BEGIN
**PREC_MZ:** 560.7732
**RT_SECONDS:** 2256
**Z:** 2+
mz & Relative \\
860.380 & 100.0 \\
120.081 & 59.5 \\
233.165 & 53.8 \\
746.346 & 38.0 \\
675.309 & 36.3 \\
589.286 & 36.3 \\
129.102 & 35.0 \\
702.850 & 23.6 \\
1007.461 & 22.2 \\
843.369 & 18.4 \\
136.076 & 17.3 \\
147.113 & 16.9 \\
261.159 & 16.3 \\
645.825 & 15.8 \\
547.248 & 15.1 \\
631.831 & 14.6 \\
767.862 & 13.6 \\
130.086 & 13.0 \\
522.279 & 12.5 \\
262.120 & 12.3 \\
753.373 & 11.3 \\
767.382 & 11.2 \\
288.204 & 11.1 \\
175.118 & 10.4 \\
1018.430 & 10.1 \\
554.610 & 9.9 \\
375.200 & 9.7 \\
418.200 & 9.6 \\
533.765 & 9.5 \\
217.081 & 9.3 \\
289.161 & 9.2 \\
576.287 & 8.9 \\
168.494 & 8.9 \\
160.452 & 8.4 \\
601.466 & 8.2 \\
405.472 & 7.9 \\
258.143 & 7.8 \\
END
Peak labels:
* 120.081 = imm F
* 175.118 = y1
* 233.165 = a2
* 261.159 = b2
* 262.120 = internal FN
* 289.161 = y2
* 375.200 = b3
* 418.200 = y3
* 547.248 = y4
* 675.309 = y5
* 746.346 = y6
* 843.369 = y7-NH3
* 860.380 = y7
* 1007.461 = y8
Peptide call: LFNAQEENR
Certainty: 0.99
PTMs: none | Formula: C47H73N15O17 | Theoretical neutral mass: 1119.5309 Da | Error: +0.9 ppm | Intensity explained: 56% | Bonds covered: 8 of 8 | Protein's organism: Ramazzottius varieornatus | Peptide ends: one end was not made by the enzyme | Order taken from the database: none

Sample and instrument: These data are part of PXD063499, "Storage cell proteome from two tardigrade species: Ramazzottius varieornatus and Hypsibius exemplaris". Species listed for the study: Ramazzottius varieornatus and Hypsibius exemplaris. Digestion was done with trypsin. Acquired on Orbitrap Exploris 480 with HCD.